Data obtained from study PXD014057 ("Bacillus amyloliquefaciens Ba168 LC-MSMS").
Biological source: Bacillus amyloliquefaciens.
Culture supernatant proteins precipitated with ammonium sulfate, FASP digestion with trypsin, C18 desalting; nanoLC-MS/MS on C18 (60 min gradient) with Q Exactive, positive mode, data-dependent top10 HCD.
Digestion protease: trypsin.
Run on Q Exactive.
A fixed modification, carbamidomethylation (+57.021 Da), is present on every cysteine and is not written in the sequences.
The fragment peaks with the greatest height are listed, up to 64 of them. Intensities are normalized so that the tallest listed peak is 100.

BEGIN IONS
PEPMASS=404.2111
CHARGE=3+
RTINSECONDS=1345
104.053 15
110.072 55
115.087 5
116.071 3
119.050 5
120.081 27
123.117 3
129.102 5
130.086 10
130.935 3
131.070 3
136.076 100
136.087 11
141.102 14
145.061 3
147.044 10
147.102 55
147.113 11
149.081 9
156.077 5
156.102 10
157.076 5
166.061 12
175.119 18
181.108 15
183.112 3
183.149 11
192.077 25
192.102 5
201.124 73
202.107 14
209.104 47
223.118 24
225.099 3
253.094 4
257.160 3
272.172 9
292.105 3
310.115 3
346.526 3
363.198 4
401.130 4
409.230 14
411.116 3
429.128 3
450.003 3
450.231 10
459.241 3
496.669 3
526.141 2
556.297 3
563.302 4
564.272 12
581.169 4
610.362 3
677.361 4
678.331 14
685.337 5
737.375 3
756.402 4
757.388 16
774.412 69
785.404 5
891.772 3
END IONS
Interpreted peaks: immonium H at 110.072, y1+ at 175.119, a2+ at 201.124, y3+ at 363.198, y4+ at 450.231, y5+ at 564.272, y6+ at 677.361, y7-H2O+ at 756.402, y7-NH3+ at 757.388, y7+ at 774.412
Hits:
- DIAHPINSSTR (prob. 98%)
Precursor error: +1.0 ppm | Matched intensity: 32% | Backbone bonds with an ion: 6 of 10 | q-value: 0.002 | Source protein: Putative septation protein SpoVG (spoVG, A0A9Q5JMH4) | Protein positions: 59-69 | Species: Bacillus amyloliquefaciens | Stretches of unproven order: D1-H4, S9-T10